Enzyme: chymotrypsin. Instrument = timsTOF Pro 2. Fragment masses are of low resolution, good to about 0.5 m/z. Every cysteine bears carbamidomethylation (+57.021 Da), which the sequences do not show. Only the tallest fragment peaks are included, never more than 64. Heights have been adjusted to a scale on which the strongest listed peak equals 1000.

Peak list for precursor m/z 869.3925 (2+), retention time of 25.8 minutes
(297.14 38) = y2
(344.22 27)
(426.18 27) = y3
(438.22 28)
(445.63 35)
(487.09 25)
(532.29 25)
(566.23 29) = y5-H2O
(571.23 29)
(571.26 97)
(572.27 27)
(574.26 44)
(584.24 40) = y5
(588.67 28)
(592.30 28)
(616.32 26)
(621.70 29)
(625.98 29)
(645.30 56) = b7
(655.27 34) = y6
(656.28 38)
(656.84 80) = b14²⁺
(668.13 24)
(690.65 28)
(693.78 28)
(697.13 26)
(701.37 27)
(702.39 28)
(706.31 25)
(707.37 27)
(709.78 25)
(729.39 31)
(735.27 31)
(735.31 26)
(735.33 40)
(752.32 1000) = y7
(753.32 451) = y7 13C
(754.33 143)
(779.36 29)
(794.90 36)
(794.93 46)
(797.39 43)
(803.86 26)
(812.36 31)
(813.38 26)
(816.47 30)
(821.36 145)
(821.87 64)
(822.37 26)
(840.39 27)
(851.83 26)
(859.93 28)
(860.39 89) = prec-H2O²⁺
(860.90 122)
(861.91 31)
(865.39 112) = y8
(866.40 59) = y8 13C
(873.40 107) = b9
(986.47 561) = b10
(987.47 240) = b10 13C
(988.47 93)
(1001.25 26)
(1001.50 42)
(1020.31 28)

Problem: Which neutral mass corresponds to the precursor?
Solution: 1736.770 Da, i.e. (m/z − 1.00728) × 2.

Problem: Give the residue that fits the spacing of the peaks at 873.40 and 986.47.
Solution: That is a gap of 113.07, so it matches leucine or isoleucine (L/I) (residue mass 113.08).

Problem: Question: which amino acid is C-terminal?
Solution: Residue: tyrosine (Y).

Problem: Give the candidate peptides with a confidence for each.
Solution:
#1 ADASKGDDLLPAGTEDY	0.99

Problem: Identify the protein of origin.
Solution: Eukaryotic translation initiation factor 1 (EIF1, P41567), residues 14 to 30.